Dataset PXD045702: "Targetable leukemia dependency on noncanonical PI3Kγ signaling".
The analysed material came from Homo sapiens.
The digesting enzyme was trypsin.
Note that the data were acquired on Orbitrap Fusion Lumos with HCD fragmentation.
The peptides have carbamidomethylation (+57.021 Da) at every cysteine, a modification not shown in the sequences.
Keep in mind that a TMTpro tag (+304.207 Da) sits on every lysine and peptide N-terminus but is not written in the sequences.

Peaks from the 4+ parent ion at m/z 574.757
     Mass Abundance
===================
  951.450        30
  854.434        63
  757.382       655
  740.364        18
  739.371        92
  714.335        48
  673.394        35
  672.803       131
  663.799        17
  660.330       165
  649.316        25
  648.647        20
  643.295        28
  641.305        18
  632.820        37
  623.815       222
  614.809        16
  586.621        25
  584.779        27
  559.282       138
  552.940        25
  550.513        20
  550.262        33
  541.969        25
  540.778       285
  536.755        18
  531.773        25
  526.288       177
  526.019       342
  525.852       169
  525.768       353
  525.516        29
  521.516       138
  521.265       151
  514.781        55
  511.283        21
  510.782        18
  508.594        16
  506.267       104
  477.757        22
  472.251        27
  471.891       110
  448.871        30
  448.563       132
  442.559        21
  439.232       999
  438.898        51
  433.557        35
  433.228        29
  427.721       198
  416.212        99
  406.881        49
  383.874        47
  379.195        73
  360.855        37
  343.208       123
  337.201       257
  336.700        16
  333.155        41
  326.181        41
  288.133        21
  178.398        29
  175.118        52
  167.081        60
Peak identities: 175.12 = y1+ +R, 343.21 = y3+ +PA, 472.25 = y4+ +E, 559.28 = y5+ +S, 660.33 = y6+ +T, 757.38 = y7+ +P, 379.20 = y7++, 854.43 = y8+ +P, 427.72 = y8++, 673.39 = b3+ +RPD, 337.20 = b3++, 477.76 = b6++ +HSG, 506.27 = b7++ +G, 326.18 = y3-NH3+, 739.37 = y7-H2O+, 540.78 = b8-H3PO4++, 672.80 = b10-H3PO4++, 550.26 = precursor-H3PO4++++, 550.51 = precursor-H3PO4++++ iso1
Potential peptides:
1. RPDHSGGS[Phospho]PS[Phospho]PPTSEPAR: 99%
Chemical formula: C83[13C]7H145N27[15N]2O37P2 | Calculated mass: 2295.0007 Da | Backbone bonds with an ion: 10 of 17 | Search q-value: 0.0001 | Source protein: Smad nuclear-interacting protein 1 (SNIP1, Q8TAD8) | Precursor neutral mass: 2294.999 Da | Stretches of unproven order: R1-D3, H4-G6, S8-S10, P16-A17